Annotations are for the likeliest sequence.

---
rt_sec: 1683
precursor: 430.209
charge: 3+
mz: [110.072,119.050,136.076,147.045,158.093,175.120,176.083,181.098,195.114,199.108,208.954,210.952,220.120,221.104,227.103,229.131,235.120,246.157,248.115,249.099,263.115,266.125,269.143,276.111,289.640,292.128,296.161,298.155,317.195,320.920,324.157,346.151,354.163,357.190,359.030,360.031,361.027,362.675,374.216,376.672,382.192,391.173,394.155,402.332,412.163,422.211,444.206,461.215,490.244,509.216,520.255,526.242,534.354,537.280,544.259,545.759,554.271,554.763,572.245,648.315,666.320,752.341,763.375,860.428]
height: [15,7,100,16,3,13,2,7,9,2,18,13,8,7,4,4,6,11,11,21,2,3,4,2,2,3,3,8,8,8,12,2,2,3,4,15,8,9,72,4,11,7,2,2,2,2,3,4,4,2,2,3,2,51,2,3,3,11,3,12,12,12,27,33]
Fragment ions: 175.120 (y1) | 246.157 (y2) | 317.195 (y3) | 374.216 (y4) | 537.280 (y5) | 269.143 (y5++) | 666.320 (y6) | 763.375 (y7) | 382.192 (y7++) | 860.428 (y8) | 292.128 (b2) | 526.242 (b4) | 752.341 (b6) | 376.672 (b6++) | 158.093 (y1-NH3) | 229.131 (y2-NH3) | 357.190 (y4-NH3) | 520.255 (y5-NH3) | 648.315 (y6-H2O) | 490.244 (y9-H2O++) | 554.271 (y10-H2O++) | 554.763 (y10-NH3++) | 412.163 (b3-NH3) | 509.216 (b4-NH3) | 195.114 (int PP) | 199.108 (int PE-CO) | 227.103 (int PE) | 235.120 (int HP) | 266.125 (int QH) | 324.157 (int PPE) | 461.215 (int HPPE) | 110.072 (imm. H) | 136.076 (imm. Y)
Putative IDs:
1. YQHPPEYGAAR	99%
Mods: none
Bonds covered: 9 of 10
Taxon: Homo sapiens

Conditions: Species: Homo sapiens. Enzymatic digestion was performed using trypsin. Fragmentation was carried out by HCD.